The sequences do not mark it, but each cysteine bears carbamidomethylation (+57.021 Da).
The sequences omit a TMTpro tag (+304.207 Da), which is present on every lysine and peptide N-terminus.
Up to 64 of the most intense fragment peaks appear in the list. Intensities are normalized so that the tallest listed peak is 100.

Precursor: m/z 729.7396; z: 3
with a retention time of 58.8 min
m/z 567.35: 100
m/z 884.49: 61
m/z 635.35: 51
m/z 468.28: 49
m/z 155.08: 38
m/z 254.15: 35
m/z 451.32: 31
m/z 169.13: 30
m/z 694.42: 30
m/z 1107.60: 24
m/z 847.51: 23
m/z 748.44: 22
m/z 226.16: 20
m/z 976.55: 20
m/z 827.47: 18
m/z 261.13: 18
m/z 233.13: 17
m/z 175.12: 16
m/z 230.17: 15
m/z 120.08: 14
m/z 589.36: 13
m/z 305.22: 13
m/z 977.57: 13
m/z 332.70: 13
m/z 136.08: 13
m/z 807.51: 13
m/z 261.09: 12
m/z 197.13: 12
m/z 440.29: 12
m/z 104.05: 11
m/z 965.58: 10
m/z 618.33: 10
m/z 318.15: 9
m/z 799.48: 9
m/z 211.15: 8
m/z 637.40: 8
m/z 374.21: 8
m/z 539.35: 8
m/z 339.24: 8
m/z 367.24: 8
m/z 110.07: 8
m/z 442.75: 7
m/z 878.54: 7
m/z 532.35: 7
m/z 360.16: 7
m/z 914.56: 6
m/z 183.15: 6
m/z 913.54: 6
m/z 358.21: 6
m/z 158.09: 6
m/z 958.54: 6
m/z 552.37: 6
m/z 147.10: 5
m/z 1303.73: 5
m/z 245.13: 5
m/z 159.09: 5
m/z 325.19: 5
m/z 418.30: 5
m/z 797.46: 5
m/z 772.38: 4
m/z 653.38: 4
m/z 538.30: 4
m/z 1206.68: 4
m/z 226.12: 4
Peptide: YVPYGPVMEVLPYLSR (99%)
Modifications: only the fixed ones; Chemical formula: C98[13C]7H160N20[15N]2O26S; Calculated monoisotopic mass: 2186.1770 Da; Error: +9.1 ppm; Cleavages seen: 11 of 15; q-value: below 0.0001; Taxon: Mus musculus; Measured neutral mass: 2186.197 Da; Order not fixed by the main ion series: P3-Y4, P6-V7, Y13-S15
Assigned peaks: y1 (175.12), y4 (538.30), y5 (635.35), y6 (748.44), y7 (847.51), y8 (976.55), y9 (1107.60), b1 (468.28), b2 (567.35), b4 (827.47), b5 (884.49), y1-NH3 (158.09), y2-NH3 (245.13), y3-NH3 (358.21), y5-NH3 (618.33), y8-H2O (958.54), a1 (440.29), a2 (539.35), internal GP (155.08), internal VP-CO (169.13), internal LP-CO (183.15), internal VP (197.13), internal LP (211.15), internal PY-CO (233.13), internal GPV (254.15), internal ME (261.09), internal PY (261.13), internal PYG (318.15), internal VME (360.16), internal LPY (374.21), immonium M (104.05), immonium Y (136.08), tag ion (305.22)

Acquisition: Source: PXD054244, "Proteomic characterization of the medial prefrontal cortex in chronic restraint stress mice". Sample from Mus musculus. Protein digestion was performed with trypsin. The measurements were made on Orbitrap Fusion Lumos.